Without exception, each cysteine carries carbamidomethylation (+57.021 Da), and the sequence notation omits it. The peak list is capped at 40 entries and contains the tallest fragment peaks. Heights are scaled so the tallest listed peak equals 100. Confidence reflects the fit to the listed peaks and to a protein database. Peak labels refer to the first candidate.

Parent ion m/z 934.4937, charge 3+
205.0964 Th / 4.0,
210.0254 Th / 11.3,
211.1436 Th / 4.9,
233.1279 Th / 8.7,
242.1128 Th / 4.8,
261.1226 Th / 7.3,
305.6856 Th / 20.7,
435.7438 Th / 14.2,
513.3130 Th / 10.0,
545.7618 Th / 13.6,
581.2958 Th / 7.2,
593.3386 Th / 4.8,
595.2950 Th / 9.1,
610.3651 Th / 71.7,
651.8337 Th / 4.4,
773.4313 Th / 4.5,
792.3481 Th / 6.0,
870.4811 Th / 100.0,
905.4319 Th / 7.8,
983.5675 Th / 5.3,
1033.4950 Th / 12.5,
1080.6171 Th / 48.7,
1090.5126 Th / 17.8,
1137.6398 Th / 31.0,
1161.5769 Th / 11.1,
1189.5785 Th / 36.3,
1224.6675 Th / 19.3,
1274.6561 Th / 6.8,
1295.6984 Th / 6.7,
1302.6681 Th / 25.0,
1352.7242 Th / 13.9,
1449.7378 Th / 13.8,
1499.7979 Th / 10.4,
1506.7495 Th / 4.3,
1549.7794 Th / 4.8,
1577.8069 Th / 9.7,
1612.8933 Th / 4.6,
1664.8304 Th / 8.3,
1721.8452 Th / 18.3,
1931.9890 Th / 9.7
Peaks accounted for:
205.0964,int(FG)
211.1436,int(PL)
233.1279,int(PY-CO)
242.1128,int(SGP)
261.1226,int(PY)
305.6856,y5++
435.7438,y7++
513.3130,y4
545.7618,b9++
593.3386,y5-NH3
595.2950,b10++
610.3651,y5
651.8337,b11++
773.4313,y6
792.3481,b6
870.4811,y7
905.4319,b7
983.5675,y8
1033.4950,b8
1080.6171,y9
1090.5126,b9
1137.6398,y10
1189.5785,b10
1224.6675,y11
1295.6984,y12
1302.6681,b11
1352.7242,y13
1449.7378,b12
1499.7979,y14
1506.7495,b13
1577.8069,b14
1612.8933,y15
1664.8304,b15
1721.8452,b16
1931.9890,b18
Proposed peptide: VYDREELQGVLFGASGPLPYPPLQR (prob. 0.99)
Mods: none; Formula: C129H197N33O37; Calculated monoisotopic mass: 2800.4548 Da; Order not fixed by the main ion series: V1-E6, P22-R25

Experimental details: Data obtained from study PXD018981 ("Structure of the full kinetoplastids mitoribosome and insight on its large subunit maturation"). The study's record names Leishmania tarentolae and Trypanosoma cruzi cruzi. The digesting enzyme was trypsin. Note that the instrument was Q Exactive.